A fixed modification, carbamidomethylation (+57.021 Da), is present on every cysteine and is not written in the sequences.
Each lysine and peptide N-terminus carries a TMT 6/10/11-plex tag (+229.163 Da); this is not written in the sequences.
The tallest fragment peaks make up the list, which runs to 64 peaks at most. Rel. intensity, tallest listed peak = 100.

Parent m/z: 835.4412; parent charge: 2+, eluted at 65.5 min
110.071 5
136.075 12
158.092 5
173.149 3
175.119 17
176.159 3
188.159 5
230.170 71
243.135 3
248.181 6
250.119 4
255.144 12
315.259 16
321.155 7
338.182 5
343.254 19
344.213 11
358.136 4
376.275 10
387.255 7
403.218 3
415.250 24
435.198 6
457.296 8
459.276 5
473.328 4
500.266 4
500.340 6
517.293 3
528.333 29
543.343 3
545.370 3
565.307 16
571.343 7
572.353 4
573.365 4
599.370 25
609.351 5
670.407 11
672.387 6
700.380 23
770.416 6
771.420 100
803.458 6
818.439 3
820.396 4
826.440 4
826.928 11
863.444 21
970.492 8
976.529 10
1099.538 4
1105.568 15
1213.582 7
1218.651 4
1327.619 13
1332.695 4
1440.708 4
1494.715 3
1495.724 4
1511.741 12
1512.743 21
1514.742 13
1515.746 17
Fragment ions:
ion	m/z
y1	175.119
y2	338.182
y4	565.307
y7	970.492
y8	1099.538
y9	1213.582
y10	1327.619
b1	343.254
b2	457.296
b3	571.343
b4	700.380
b5	863.444
b6	976.529
b7	1105.568
b8	1218.651
b9	1332.695
y1-NH3	158.092
y2-NH3	321.155
y3-NH3	435.198
a1	315.259
a3	543.343
a4	672.387
precursor-H2O^2	826.440
precursor-NH3^2	826.928
internal NNE	358.136
immonium Y	136.075
cleaved tag	230.170
Peptide candidates:
#1 LNNEYLELNYR	very high
Molecular formula: C72[13C]4H117N18[15N]O23; Mass error: +0.3 ppm; Share of listed intensity explained: 45%; Cleavages seen: 10 of 10; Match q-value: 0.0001; Protein's organism: Mus musculus; Neutral mass: 1668.868 Da; Order not shown by the fragments: none

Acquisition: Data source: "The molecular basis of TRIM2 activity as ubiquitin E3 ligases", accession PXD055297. Organisms in this study: Homo sapiens and Mus musculus. Conditions of this sample: method: TMT isobaric labelling, high pH reversed-phase fractionation, nanoLC-MS/MS DDA; fraction: fraction 11. Digest: trypsin. The experiment used HCD for fragmentation.